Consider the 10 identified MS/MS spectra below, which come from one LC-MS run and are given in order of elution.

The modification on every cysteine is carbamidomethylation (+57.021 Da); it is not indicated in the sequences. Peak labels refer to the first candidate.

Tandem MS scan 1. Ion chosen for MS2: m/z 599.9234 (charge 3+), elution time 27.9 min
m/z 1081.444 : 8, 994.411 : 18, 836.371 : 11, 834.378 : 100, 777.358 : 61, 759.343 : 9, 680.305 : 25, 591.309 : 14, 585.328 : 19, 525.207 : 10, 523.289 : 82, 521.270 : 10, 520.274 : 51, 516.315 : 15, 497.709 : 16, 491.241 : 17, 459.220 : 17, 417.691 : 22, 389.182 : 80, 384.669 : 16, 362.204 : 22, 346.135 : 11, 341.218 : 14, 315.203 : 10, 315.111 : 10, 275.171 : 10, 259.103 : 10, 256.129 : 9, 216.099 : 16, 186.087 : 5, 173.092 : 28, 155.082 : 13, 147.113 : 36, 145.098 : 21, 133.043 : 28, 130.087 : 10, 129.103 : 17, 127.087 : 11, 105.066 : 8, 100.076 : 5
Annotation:
- 147.113: y1 +K
- 275.171: y2 +Q
- 362.204: y3 +S
- 520.274: y5 +GT
- 680.305: y6 +C
- 777.358: y7 +P
- 389.182: y7(2+)
- 834.378: y8 +G
- 417.691: y8(2+)
- 994.411: y9 +C
- 497.709: y9(2+)
- 1081.444: y10 +S
- 173.092: b2 +AT
- 459.220: b5 +TNA
- 129.103: y1-H2O
- 130.087: y1-NH3
- 759.343: y7-H2O
- 155.082: b2-H2O
- 256.129: b3-H2O
- 145.098: a2
- 186.087: int(NA)
- 216.099: int(TN)
- 259.103: int(SGN)
- 315.111: int(CGP)
- 346.135: int(SGNS)
- 133.043: immonium C(cam)
First choice: ATTNASGNSCGPCGTSQK
Reliability: very high, 99%
Runners-up: none in contention
Modifications: only the fixed ones
Molecular formula: C67H112N24O30S2
Mass error: +3.7 ppm
Protein: Keratin, type I cuticular Ha4 (KRT34, O76011)
Order taken from the database: A1-T2, T3-A5, S6-N8, G14-T15

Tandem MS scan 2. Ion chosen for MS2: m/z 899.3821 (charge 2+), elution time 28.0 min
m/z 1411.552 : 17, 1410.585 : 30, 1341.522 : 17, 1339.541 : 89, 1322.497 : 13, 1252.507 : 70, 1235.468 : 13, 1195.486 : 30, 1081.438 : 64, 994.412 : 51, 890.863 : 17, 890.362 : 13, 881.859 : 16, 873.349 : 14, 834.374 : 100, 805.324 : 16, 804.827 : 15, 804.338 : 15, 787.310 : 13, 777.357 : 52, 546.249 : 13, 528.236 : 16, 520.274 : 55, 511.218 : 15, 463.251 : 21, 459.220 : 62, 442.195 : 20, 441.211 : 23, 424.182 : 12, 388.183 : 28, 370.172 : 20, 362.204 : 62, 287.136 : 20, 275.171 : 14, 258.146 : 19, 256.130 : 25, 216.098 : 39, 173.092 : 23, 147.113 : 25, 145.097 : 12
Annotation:
- 147.113: y1 +K
- 275.171: y2 +Q
- 362.204: y3 +S
- 463.251: y4 +T
- 520.274: y5 +G
- 777.357: y7 +PC
- 834.374: y8 +G
- 994.412: y9 +C
- 1081.438: y10 +S
- 1195.486: y11 +N
- 1252.507: y12 +G
- 1339.541: y13 +S
- 1410.585: y14 +A
- 173.092: b2 +AT
- 388.183: b4 +TN
- 459.220: b5 +A
- 546.249: b6 +S
- 258.146: y2-NH3
- 1235.468: y12-NH3
- 1322.497: y13-NH3
- 804.827: y16-NH3(2+)
- 256.130: b3-H2O
- 370.172: b4-H2O
- 441.211: b5-H2O
- 442.195: b5-NH3
- 528.236: b6-H2O
- 145.097: a2
- 890.863: prec-NH3(2+)
- 216.098: int(TN)
- 287.136: int(TNA)
- 805.324: y16-NH3(2+)+i
First choice: ATTNASGNSCGPCGTSQK
Reliability: very high, 99%
Runners-up: none in contention
Modifications: only the fixed ones
Molecular formula: C67H112N24O30S2
Mass error: +4.4 ppm
Protein: Keratin, type I cuticular Ha4 (KRT34, O76011)
Order taken from the database: A1-T2, T3-N4, P12-C13

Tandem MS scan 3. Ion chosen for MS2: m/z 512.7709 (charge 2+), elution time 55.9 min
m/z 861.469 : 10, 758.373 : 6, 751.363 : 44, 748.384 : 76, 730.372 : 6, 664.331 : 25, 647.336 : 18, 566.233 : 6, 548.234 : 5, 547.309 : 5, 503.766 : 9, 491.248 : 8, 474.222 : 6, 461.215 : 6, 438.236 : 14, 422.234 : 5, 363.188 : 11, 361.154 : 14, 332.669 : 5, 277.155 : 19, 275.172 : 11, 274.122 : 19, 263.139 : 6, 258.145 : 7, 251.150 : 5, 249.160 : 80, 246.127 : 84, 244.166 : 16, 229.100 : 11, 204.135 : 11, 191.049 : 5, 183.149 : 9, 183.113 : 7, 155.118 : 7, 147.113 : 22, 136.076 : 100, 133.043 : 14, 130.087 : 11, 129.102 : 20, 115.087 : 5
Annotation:
- 147.113: y1 +K
- 363.188: y3 +TD
- 491.248: y4 +Q
- 246.127: y4(2+)
- 647.336: y6 +GV
- 748.384: y7 +T
- 861.469: y8 +L
- 277.155: b2 +YL
- 129.102: y1-H2O
- 130.087: y1-NH3
- 474.222: y4-NH3
- 730.372: y7-H2O
- 422.234: y8-H2O(2+)
- 249.160: a2
- 503.766: prec-H2O(2+)
- 258.145: int(TGV)
- 136.076: immonium Y
First choice: YLTGVQTDK
Reliability: very high, 99%
Runners-up: none in contention
Modifications: none
Molecular formula: C45H73N11O16
Mass error: +3.5 ppm
Protein: Integrin alpha-2 (ITGA2, P17301)
Order taken from the database: G4-V5, T7-D8

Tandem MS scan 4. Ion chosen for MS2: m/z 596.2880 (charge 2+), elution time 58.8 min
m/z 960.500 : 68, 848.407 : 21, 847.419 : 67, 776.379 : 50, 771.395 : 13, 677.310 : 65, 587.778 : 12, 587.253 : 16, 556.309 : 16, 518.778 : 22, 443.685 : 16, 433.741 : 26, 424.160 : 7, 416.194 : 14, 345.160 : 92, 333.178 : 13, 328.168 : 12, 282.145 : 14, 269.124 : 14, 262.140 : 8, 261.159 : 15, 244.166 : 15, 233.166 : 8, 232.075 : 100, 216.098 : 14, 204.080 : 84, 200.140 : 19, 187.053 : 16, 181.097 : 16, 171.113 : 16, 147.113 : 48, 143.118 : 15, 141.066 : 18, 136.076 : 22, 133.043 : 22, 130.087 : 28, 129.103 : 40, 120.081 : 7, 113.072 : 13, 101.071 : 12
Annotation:
- 147.113: y1 +K
- 262.140: y2 +D
- 333.178: y3 +A
- 677.310: y6 +SQE
- 776.379: y7 +V
- 847.419: y8 +A
- 960.500: y9 +L
- 232.075: b2 +CA
- 345.160: b3 +L
- 416.194: b4 +A
- 129.103: y1-H2O
- 130.087: y1-NH3
- 133.043: a1
- 204.080: a2
- 587.778: prec-NH3(2+)
- 143.118: int(AV-CO)
- 171.113: int(AV)
- 216.098: int(SQ)
- 101.071: immonium Q
First choice: CALAVSQEADK
Reliability: very high, 99%
Runners-up: none in contention
Modifications: only the fixed ones
Molecular formula: C48H82N14O19S
Mass error: +1.1 ppm
Protein: T-complex protein 1 subunit epsilon (CCT5, P48643)
Order taken from the database: C1-A2, S6-E8

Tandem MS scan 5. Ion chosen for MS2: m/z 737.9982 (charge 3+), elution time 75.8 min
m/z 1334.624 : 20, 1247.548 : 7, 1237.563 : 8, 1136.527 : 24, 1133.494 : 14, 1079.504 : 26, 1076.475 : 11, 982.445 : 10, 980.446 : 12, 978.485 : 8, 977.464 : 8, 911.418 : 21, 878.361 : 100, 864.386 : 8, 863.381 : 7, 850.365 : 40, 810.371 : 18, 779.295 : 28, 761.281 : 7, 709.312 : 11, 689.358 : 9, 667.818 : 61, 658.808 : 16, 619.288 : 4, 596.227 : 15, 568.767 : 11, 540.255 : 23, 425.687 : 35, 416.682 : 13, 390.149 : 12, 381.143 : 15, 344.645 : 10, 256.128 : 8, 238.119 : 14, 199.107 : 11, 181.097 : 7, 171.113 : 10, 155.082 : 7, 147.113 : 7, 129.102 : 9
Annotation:
- 147.113: y1 +K
- 596.227: y5
- 709.312: y6 +I
- 810.371: y7 +T
- 911.418: y8 +T
- 982.445: y9 +A
- 1079.504: y10 +P
- 540.255: y10(2+)
- 1136.527: y11 +G
- 568.767: y11(2+)
- 1237.563: y12 +T
- 619.288: y12(2+)
- 1334.624: y13 +P
- 667.818: y13(2+)
- 779.295: b7
- 390.149: b7(2+)
- 878.361: b8 +V
- 1076.475: b10 +PT
- 1133.494: b11 +G
- 129.102: y1-H2O
- 658.808: y13-H2O(2+)
- 761.281: b7-H2O
- 381.143: b7-H2O(2+)
- 850.365: a8
- 155.082: int(GP)
- 171.113: int(PT-CO)
- 181.097: int(PT-H2O)
- 199.107: int(PT)
- 238.119: int(PTG-H2O)
- 256.128: int(PTG)
First choice: CASRGCSVPTGPATTICSSDK
Reliability: very high, 99%
Runners-up: none in contention
Modifications: only the fixed ones
Molecular formula: C86H146N28O34S3
Mass error: +0.4 ppm
Protein: Keratin-associated protein 3-3 (KRTAP3-3, Q9BYR6)
Order taken from the database: C1-S7, C17-D20

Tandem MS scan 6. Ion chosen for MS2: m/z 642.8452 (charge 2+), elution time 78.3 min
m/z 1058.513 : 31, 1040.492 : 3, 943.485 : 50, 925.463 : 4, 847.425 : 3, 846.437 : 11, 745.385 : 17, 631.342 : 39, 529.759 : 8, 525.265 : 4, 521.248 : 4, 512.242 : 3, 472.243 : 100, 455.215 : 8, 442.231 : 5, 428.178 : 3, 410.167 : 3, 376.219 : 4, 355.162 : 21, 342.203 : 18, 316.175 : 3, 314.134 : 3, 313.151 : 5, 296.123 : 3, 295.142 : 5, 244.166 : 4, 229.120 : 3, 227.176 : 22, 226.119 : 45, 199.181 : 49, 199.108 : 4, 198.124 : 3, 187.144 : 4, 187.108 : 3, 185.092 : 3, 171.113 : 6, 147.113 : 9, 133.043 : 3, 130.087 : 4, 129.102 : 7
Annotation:
- 147.113: y1 +K
- 376.219: y4 +GTA
- 631.342: y7 +PSA
- 316.175: y7(2+)
- 745.385: y8 +N
- 846.437: y9 +T
- 943.485: y10 +P
- 472.243: y10(2+)
- 1058.513: y11 +D
- 529.759: y11(2+)
- 227.176: b2 +LL
- 342.203: b3 +D
- 129.102: y1-H2O
- 130.087: y1-NH3
- 1040.492: y11-H2O
- 521.248: y11-NH3(2+)
- 199.181: a2
- 171.113: int(PT-CO)
- 185.092: int(PS)
- 199.108: int(PT)
- 229.120: int(LD)
- 295.142: int(PTN-H2O)
- 296.123: int(DPT-H2O)
- 313.151: int(PTN)
- 314.134: int(DPT)
- 428.178: int(DPTN)
First choice: LLDPTNPSAGTAK
Reliability: very high, 99%
Runners-up: none in contention
Modifications: none
Molecular formula: C55H93N15O20
Mass error: +2.9 ppm
Protein: MYND-type zinc finger-containing chromatin reader ZMYND8 (ZMYND8, Q9ULU4)
Order taken from the database: P7-A9, G10-A12

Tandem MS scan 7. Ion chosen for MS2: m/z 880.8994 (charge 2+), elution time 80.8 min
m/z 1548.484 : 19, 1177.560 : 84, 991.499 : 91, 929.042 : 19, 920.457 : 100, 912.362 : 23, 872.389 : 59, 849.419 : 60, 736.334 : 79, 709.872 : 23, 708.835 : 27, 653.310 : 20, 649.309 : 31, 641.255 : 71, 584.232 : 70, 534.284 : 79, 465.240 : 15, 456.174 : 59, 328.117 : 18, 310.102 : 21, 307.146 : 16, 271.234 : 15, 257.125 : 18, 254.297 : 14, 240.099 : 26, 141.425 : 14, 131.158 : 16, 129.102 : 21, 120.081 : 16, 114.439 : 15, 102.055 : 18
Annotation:
- 307.146: y2 +CK
- 534.284: y4 +AR
- 649.309: y5 +D
- 736.334: y6 +S
- 849.419: y7 +L
- 920.457: y8 +A
- 991.499: y9 +A
- 1177.560: y11 +GE
- 653.310: y12(2+) +Q
- 328.117: b3 +(-17.03)-QSE
- 456.174: b4 +Q
- 584.232: b5 +Q
- 641.255: b6 +G
- 912.362: b9 +EAA
- 129.102: y1-H2O
- 708.835: y13-NH3(2+)
- 310.102: b3-H2O
- 872.389: prec-NH3(2+)
- 257.125: int(QQ)
- 102.055: immonium E
First choice: (-17.03)-QSEQQGEAALSDARCK
Reliability: very high, 99%
Runners-up: none in contention
Modifications: cyclisation to pyroglutamate on the N-terminus
Molecular formula: C69H113N23O29S
Mass error: +2.7 ppm
Order taken from the database: Q1-E3, A13-R14, C15-K16

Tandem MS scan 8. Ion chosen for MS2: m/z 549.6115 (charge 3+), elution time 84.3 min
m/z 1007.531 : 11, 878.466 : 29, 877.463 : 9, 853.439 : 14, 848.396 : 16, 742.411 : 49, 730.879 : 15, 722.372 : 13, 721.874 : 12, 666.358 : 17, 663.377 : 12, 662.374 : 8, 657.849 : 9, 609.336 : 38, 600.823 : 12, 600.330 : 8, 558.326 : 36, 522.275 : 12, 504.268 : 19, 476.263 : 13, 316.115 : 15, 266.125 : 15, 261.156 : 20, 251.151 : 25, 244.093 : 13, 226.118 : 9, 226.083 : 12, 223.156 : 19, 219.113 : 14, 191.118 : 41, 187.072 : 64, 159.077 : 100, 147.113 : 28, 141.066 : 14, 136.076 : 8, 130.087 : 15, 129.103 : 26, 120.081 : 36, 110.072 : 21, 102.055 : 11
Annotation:
- 147.113: y1 +K
- 261.156: y2 +N
- 558.326: y5 +PSL
- 742.411: y7 +PS
- 1007.531: y9 +HQ
- 504.268: y9(2+)
- 609.336: y11(2+) +PL
- 666.358: y12(2+) +N
- 730.879: y13(2+) +E
- 187.072: b2 +DA
- 316.115: b3 +E
- 129.103: y1-H2O
- 130.087: y1-NH3
- 853.439: y8-NH3
- 600.330: y11-H2O(2+)
- 600.823: y11-NH3(2+)
- 657.849: y12-NH3(2+)
- 721.874: y13-H2O(2+)
- 722.372: y13-NH3(2+)
- 159.077: a2
- 223.156: int(LH-CO)
- 226.083: int(EN-H2O)
- 226.118: int(QP)
- 244.093: int(EN)
- 251.151: int(LH)
- 266.125: int(HQ)
- 476.263: int(PLHQ)
- 102.055: immonium E
- 110.072: immonium H
First choice: DAENPLHQPSPSLNK
Reliability: very high, 99%
Runners-up: none in contention
Modifications: none
Molecular formula: C70H111N21O25
Mass error: +4.0 ppm
Protein: Hydroxyacyl-coenzyme A dehydrogenase, mitochondrial (HADH, Q16836)
Order taken from the database: D1-A2, P5-L6, H7-Q8, P9-S10, P11-L13

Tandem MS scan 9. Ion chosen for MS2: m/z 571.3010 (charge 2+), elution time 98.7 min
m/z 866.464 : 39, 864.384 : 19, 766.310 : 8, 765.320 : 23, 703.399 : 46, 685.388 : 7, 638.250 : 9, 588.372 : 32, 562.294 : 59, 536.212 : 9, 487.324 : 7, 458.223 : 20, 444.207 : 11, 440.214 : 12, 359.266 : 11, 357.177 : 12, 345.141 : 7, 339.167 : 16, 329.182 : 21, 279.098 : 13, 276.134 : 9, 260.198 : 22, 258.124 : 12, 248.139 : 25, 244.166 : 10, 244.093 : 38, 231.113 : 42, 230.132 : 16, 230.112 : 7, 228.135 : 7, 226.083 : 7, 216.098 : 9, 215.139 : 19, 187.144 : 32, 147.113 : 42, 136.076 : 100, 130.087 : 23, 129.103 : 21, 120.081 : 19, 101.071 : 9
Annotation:
- 147.113: y1 +K
- 260.198: y2 +I
- 359.266: y3 +V
- 487.324: y4 +Q
- 244.166: y4(2+)
- 588.372: y5 +T
- 703.399: y6 +D
- 866.464: y7 +Y
- 276.134: b2 +QF
- 129.103: y1-H2O
- 130.087: y1-NH3
- 685.388: y6-H2O
- 258.124: b2-H2O
- 536.212: b4-H2O
- 638.250: b5-NH3
- 765.320: b6-H2O
- 766.310: b6-NH3
- 864.384: b7-H2O
- 101.071: a1
- 248.139: a2
- 562.294: prec-H2O(2+)
- 228.135: int(QV)
- 230.112: int(TQ)
- 279.098: int(YD)
- 329.182: int(TQV)
- 345.141: int(DTQ)
- 444.207: int(DTQV)
- 120.081: immonium F
- 136.076: immonium Y
First choice: QFYDTQVIK
Reliability: very high, 99%
Runners-up: none in contention
Modifications: none
Molecular formula: C53H80N12O16
Mass error: +5.2 ppm
Protein: Heterogeneous nuclear ribonucleoprotein U-like protein 1 (HNRNPUL1, Q9BUJ2)
Order taken from the database: Q1-F2

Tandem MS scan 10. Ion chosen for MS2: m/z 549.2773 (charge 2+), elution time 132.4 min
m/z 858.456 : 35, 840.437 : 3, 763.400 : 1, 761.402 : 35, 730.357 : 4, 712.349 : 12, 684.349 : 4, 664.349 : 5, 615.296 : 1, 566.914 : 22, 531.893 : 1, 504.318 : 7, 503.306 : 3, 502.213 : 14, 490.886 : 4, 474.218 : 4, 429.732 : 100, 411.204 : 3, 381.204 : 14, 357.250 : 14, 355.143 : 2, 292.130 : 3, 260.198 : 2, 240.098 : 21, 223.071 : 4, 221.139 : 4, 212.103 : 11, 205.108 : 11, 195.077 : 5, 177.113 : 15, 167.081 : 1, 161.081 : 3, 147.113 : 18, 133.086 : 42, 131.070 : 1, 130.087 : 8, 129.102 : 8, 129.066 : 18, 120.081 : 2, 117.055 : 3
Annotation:
- 147.113: y1 +K
- 260.198: y2 +L
- 357.250: y3 +P
- 504.318: y4 +F
- 664.349: y5 +C
- 761.402: y6 +P
- 381.204: y6(2+)
- 858.456: y7 +P
- 429.732: y7(2+)
- 240.098: b2 +(-17.03)-QQ
- 129.102: y1-H2O
- 130.087: y1-NH3
- 223.071: b2-NH3
- 212.103: a2
- 355.143: int(PPC)
- 502.213: int(PPCF)
- 615.296: int(PCFPL)
- 712.349: int(PPCFPL)
- 120.081: immonium F
First choice: (-17.03)-QQPPCFPLK
Reliability: very high, 99%
Runners-up: none in contention
Modifications: cyclisation to pyroglutamate on the N-terminus
Molecular formula: C51H76N12O13S
Mass error: +2.3 ppm
Protein: Myeloperoxidase (MPO, P05164)
Order taken from the database: Q1-Q2

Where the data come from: Sample organism: Homo sapiens. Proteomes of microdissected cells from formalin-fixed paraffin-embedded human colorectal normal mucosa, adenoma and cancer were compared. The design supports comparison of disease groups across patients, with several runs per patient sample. Experimental condition: material: colorectal tissue, microdissected cells (FFPE); clinical group: cancer. Fragmentation was done with HCD.